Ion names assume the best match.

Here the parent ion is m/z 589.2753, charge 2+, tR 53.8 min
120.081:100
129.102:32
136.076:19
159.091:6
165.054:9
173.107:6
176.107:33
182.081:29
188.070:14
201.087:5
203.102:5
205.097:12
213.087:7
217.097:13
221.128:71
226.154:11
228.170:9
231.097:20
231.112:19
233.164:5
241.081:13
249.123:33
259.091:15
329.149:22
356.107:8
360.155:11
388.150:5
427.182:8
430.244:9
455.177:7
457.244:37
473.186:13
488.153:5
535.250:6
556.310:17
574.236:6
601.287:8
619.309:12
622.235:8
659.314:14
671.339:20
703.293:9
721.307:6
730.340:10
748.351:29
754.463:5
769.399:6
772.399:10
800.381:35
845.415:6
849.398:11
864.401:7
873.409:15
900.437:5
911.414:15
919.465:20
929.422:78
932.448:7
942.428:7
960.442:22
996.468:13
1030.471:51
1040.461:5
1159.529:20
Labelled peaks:
- y1 +Y, 182.081
- y2 +F, 329.149
- y3 +K, 457.244
- y4 +V, 556.310
- y5 +D, 671.339
- y6 +E, 800.381
- y7 +E, 929.422
- y8 +T, 1030.471
- b2 +FT, 249.123
- b5 +EED, 622.235
- b6 +V, 721.307
- b7 +K, 849.398
- b8 +F, 996.468
- y7-H2O, 911.414
- b2-H2O, 231.112
- b3-H2O, 360.155
- b6-H2O, 703.293
- a2, 221.128
- int(TE-CO), 203.102
- int(TE-H2O), 213.087
- int(VK), 228.170
- int(TE), 231.097
- int(EE-H2O), 241.081
- int(EE), 259.091
- int(EEDV), 473.186
- imm. F, 120.081
- imm. Y, 136.076
Best hit: FTEEDVKFY [very high, 99%]
Calculated monoisotopic mass: 1176.5339 Da | Precursor mass error: +1.8 ppm | Intensity explained: 63% | Backbone bonds with an ion: 8 of 8 | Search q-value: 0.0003

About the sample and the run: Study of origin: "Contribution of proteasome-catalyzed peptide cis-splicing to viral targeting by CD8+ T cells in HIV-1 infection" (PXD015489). Sample from Homo sapiens. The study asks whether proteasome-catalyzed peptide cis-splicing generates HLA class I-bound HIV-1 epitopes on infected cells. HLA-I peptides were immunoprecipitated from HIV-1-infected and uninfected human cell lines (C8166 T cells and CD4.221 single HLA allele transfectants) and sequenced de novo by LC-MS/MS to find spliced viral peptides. Sample details: strain: C8166; material: T cell line cells; treatment: HIV-1 IIIB infection; extract: HLA class I-bound peptides (W6/32 immunoprecipitation). The spectra come from peptides that were not subjected to protease digestion. Instrument used: Orbitrap Fusion Lumos.